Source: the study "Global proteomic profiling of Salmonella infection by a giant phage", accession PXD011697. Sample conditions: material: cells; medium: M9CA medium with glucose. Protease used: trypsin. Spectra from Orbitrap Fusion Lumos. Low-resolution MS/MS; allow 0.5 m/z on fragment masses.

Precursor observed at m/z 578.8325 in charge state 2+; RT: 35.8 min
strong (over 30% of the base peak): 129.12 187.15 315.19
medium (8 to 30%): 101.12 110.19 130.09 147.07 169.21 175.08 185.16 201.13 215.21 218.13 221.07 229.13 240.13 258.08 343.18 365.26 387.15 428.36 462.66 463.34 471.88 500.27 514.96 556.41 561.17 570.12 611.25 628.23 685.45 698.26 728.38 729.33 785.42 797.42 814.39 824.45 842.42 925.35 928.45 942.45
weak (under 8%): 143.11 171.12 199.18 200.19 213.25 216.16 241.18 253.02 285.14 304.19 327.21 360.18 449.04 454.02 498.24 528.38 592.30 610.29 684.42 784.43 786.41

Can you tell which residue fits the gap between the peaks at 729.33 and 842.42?
That is a gap of 113.09, so it matches leucine or isoleucine (L/I) (residue mass 113.08).

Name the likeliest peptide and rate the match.
TLQEEKIPAK
Match confidence: secure

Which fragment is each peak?
187.15 is a2; 315.19 is y3 or a3; 129.12 is y1-H2O; 147.07 is y1; 942.45 is y8; 215.21 is b2; 729.33 is b6; 814.39 is y7; 471.88 is y8^2+; 201.13 is y2-NH3; 797.42 is y7-NH3; 685.45 is y6; 556.41 is y5; 842.42 is b7; 343.18 is b3; 428.36 is y4; 218.13 is y2; 824.45 is b7-H2O; 365.26 is b6^2+; 528.38 is y9^2+

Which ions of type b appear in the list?
b2, b3, b6 and b7.

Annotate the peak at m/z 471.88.
The ion y8^2+ gives the peak at m/z 471.88; it corresponds to the last 8 residues (QEEKIPAK), charge 2+.

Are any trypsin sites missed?
Cleavage was missed after K6, for a total of 1.

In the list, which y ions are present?
y1, y2, y4, y5, y6, y7, y8 and y9.